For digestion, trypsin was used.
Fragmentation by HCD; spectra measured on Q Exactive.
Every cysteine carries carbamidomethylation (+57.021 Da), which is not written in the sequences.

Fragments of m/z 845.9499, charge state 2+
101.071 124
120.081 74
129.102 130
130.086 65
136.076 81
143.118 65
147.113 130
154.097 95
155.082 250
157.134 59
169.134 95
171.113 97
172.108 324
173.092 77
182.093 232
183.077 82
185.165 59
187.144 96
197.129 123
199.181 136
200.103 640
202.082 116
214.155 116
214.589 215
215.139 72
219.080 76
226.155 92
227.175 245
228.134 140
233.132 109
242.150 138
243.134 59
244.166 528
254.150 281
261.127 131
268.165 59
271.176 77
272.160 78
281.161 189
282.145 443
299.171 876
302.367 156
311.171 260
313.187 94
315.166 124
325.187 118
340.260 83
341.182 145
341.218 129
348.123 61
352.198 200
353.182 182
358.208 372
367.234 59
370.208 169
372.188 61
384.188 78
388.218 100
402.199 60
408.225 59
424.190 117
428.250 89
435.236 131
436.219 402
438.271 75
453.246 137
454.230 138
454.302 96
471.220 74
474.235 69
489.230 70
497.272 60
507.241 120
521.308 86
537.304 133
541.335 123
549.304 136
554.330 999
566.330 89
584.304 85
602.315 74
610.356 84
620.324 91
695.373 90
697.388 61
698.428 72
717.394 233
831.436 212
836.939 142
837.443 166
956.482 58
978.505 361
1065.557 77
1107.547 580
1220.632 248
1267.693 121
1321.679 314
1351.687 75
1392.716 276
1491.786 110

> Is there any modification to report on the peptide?
Modifications to report: none.

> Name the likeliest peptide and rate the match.
QAVATIEFNYPVNPK - fairly confident, 90%

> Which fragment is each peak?
147.113 → y1
244.166 → y2
358.208 → y3
554.330 → y5
717.394 → y6
831.436 → y7
978.505 → y8
1107.547 → y9
1220.632 → y10
1321.679 → y11
1392.716 → y12
1491.786 → y13
200.103 → b2
299.171 → b3
370.208 → b4
129.102 → y1-18
130.086 → y1-17
226.155 → y2-18
341.182 → y3-17
537.304 → y5-17
182.093 → b2-18
183.077 → b2-17
281.161 → b3-18
282.145 → b3-17
352.198 → b4-18
353.182 → b4-17
453.246 → b5-18
454.230 → b5-17
566.330 → b6-18
695.373 → b7-18
956.482 → b9-18
101.071 → a1
172.108 → a2
271.176 → a3
836.939 → precursor-18^2+
143.118 → AV-28 internal
155.082 → AT-18 internal
169.134 → PV-28 internal
171.113 → AV internal
173.092 → AT internal
187.144 → TI-28 internal
197.129 → PV internal
215.139 → TI internal
242.150 → AVA internal
243.134 → IE internal
254.150 → VAT-18 internal
272.160 → VAT internal
311.171 → PVN internal
408.225 → PVNP internal
474.235 → NYPV internal
120.081 → imm(F)
136.076 → imm(Y)
837.443 → precursor-18^2+ M+1

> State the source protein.
Alpha-2-macroglobulin (JBJ86_02540, A0AAN5T038), residues 206 to 220.

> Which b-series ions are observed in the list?
b2, b3 and b4.

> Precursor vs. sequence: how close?
Calculated m/z: 845.9436; error: +7.5 ppm.

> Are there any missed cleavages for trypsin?
None were missed.